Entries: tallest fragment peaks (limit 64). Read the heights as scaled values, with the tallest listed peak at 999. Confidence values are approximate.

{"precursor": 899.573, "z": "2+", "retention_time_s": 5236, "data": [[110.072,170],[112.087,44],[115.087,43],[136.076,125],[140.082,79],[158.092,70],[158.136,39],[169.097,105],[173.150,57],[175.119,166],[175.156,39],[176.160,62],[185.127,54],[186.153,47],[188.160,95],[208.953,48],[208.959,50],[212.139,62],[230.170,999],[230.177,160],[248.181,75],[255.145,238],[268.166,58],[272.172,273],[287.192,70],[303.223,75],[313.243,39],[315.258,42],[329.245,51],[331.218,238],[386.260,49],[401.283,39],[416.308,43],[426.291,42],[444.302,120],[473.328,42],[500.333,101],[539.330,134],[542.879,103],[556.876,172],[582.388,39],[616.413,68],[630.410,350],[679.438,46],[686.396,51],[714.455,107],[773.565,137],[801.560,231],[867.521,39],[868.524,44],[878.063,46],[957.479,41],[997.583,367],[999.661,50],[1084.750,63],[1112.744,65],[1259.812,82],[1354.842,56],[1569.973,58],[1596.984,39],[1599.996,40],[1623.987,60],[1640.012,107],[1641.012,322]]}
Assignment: [TMT6plex]-TLK[TMT6plex]PTLFPAVPR (confidence 0.99)
Modifications: a TMT 6/10/11-plex tag on the N-terminus and a TMT 6/10/11-plex tag on K3
Matched intensity: 62%
Taxon: Homo sapiens
Neutral mass: 1797.131 Da
Stretches of unproven order: P4-T5, P8-A9
Assigned peaks: 230.170 cleaved tag, 997.583 y9, 630.410 b7²⁺, 272.172 y2, 255.145 y2-NH3, 331.218 b1, 801.560 b3, 556.876 b6²⁺, 175.119 y1, 773.565 a3, 539.330 y5, 444.302 b2, 714.455 b9²⁺, 169.097 int. PA, 1259.812 b7, 303.223 a1, 158.092 y1-NH3, 1112.744 b6, 1084.750 a6, 268.166 int. PAV, 1354.842 y10, 686.396 y6, 999.661 b5, 112.087 immonium R-NH3, 416.308 a2, 426.291 b2-H2O

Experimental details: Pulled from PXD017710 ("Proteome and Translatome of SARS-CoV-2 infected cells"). Organism(s): Homo sapiens. Experimental condition: run type: fraction series; material: cells; fraction: 8. Proteolysis was carried out with trypsin. Spectra were recorded on Q Exactive HF using HCD fragmentation.